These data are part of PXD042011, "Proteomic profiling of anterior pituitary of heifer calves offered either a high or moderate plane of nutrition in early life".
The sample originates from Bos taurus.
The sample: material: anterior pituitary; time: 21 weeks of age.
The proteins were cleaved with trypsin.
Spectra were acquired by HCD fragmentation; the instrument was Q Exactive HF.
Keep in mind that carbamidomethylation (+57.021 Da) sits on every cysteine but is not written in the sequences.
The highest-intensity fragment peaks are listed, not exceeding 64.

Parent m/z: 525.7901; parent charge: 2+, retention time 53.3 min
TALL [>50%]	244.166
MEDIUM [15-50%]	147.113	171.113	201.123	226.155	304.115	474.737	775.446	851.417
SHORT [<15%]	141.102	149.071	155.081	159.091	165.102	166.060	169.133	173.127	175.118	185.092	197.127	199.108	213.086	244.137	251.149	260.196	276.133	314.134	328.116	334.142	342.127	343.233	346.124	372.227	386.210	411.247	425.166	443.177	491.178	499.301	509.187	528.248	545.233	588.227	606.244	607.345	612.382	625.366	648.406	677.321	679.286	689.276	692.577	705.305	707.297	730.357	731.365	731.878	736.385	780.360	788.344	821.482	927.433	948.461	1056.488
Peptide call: FQYLLNPR (prob. 0.90)
PTMs: none | Monoisotopic mass: 1049.5658 Da | Precursor error: -0.2 ppm | Intensity explained: 9% | Backbone bonds with an ion: 5 of 7 | Order not fixed by the main ion series: F1-Q2, N6-P7
Annotated peaks:
775.45 → y6
276.13 → b2
499.30 → y4
612.38 → y5
175.12 → y1
386.21 → y3